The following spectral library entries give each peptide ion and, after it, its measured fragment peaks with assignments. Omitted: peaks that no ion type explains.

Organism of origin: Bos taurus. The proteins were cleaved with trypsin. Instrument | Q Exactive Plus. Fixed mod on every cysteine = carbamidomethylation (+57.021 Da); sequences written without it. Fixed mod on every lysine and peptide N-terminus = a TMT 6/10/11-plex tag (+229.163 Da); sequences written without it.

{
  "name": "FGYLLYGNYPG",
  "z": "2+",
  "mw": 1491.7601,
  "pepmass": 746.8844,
  "mz_array": [120.08,136.08,172.07,173.09,221.09,230.17,249.16,277.15,334.18,335.13,336.16,377.24,434.26,569.33,597.32,682.41,710.41,795.49,823.49,986.55,1043.57,1129.63,1157.62],
  "intensity_array": [0.355,1.000,0.035,0.786,0.035,0.267,0.048,0.026,0.023,0.059,0.023,0.063,0.077,0.105,0.283,0.069,0.431,0.048,0.373,0.076,0.075,0.043,0.130],
  "label": ["immonium F","immonium Y","int. GN","y2","int. GY","cleaved tag","int. YL-CO","int. YL","int. GYL","int. YGN","y3","b1","b2","a3","b3","a4","b4","a5","b5","b6","b7","a8","b8"]
}
Chance of being right: 0.99

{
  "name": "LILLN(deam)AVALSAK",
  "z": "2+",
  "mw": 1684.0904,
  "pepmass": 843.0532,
  "mz_array": [230.17,242.15,315.26,343.25,376.27,447.31,456.34,534.34,569.42,647.43,682.50,797.53,868.57,888.57,1003.61,1229.75],
  "intensity_array": [1.000,0.040,0.127,0.288,0.357,0.090,0.202,0.089,0.172,0.054,0.105,0.166,0.041,0.131,0.129,0.052],
  "label": ["cleaved tag","int. AVA","a1","b1","y1","y2","b2","y3","b3","y4","b4","b5","b6","y7","y8","y10"]
}
Chance of being right: 0.99

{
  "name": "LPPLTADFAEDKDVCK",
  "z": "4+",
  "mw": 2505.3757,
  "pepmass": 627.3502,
  "mz_array": [120.08,230.17,288.12,315.26,343.25,376.28,440.31,536.31,554.33,595.30,611.85,635.38,650.45,676.37,711.89,717.36,733.48,750.40,785.42,842.93,937.55],
  "intensity_array": [0.578,1.000,0.147,0.219,0.903,0.230,0.126,0.491,0.157,0.082,0.122,0.100,0.287,0.204,0.177,0.057,0.069,0.065,0.141,0.138,0.124],
  "label": ["immonium F","cleaved tag","int. TAD","a1","b1","y1","b2","y2","y5²⁺","int. PPLTAD","y6²⁺","y3","b4","y7²⁺","y8²⁺","int. EDKD","b5-H2O","y4","y9²⁺","y10²⁺","b7"]
}
Chance of being right: 0.99

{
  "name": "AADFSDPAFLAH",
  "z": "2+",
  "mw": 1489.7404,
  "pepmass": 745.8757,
  "mz_array": [110.07,120.08,141.10,156.08,169.10,209.10,227.11,230.17,273.21,301.21,316.16,340.20,344.25,372.24,429.25,487.27,634.34,655.35,703.36,721.37,818.39,836.40,933.44,976.49,1004.49,1123.55,1151.56,1264.62,1335.66],
  "intensity_array": [0.813,0.558,0.057,1.000,0.140,0.126,0.332,0.480,0.051,0.129,0.082,0.055,0.027,0.050,0.033,0.315,0.082,0.060,0.035,0.082,0.045,0.718,0.043,0.053,0.233,0.047,0.112,0.031,0.044],
  "label": ["immonium H","immonium F","int. PA-CO","y1","int. PA","y2-H2O","y2","cleaved tag","a1","b1","int. PAF","y3","a2","b2","int. PAFL","b3","b4","y6","b5-H2O","b5","b6-H2O","b6","b7","a8","b8","a9","b9","b10","b11"]
}
Chance of being right: 0.99

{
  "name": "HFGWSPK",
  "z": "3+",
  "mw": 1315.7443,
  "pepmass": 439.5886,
  "mz_array": [110.07,120.08,159.09,184.12,216.11,230.17,237.17,244.11,257.65,286.16,339.23,367.23,376.28,379.20,422.72,473.33,486.30,514.30,560.36,571.32,729.40,757.39],
  "intensity_array": [0.301,0.650,0.916,0.046,0.049,0.970,0.462,0.041,0.061,0.150,0.183,0.747,0.813,0.062,0.106,1.000,0.063,0.181,0.181,0.434,0.097,0.043],
  "label": ["immonium H","immonium F","immonium W","b1²⁺","int. GW-CO","cleaved tag","y2²⁺","int. GW","b2²⁺","b3²⁺","a1","b1","y1","b4²⁺","b5²⁺","y2","a2","b2","y3","b3","a4","b4"]
}
Chance of being right: 0.95